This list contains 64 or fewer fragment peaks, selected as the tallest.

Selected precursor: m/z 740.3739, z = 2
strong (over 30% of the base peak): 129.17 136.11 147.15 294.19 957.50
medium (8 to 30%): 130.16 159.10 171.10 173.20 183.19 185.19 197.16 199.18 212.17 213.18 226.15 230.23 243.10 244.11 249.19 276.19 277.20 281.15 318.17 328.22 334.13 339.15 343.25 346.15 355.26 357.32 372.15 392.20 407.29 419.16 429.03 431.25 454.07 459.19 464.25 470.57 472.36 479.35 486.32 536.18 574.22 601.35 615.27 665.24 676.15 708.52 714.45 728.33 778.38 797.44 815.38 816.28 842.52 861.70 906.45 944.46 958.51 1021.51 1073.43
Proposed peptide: (-nh3)-QAYIDKLEELM(ox)K
Probability: 99%
Competing matches: none in contention
Mods: ammonia loss on the N-terminus and oxidation on M11
Formula: C66H106N14O22S
Calculated monoisotopic mass: 1478.7327 Da
Precursor mass error: +0.4 ppm
Explained intensity: 45%
From protein: Heat shock protein 105 kDa (Hsph1, Q61699)
Protein positions: 687-698
Species: Mus musculus
Residues the ladder does not order: Q1-A2
Ion assignments: 147.15 -> y1, 294.19 -> y2, 407.29 -> y3, 536.18 -> y4, 665.24 -> y5, 778.38 -> y6, 906.45 -> y7, 1021.51 -> y8, 183.19 -> b2, 346.15 -> b3, 459.19 -> b4, 574.22 -> b5, 815.38 -> b7, 944.46 -> b8, 1073.43 -> b9, 129.17 -> y1-H2O, 276.19 -> y2-H2O, 328.22 -> b3-H2O, 797.44 -> b7-H2O, 318.17 -> a3, 431.25 -> a4, 136.11 -> Y immonium, 816.28 -> b7 isotope

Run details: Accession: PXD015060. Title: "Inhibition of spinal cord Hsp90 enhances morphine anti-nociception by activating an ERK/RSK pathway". The material is from Mus musculus. Sample conditions: material: spinal cord lysate; extract: SDS-PAGE gel slice, in-gel trypsin digest. Measured on Orbitrap Fusion Lumos. Expect fragment mass errors of up to 0.5 m/z.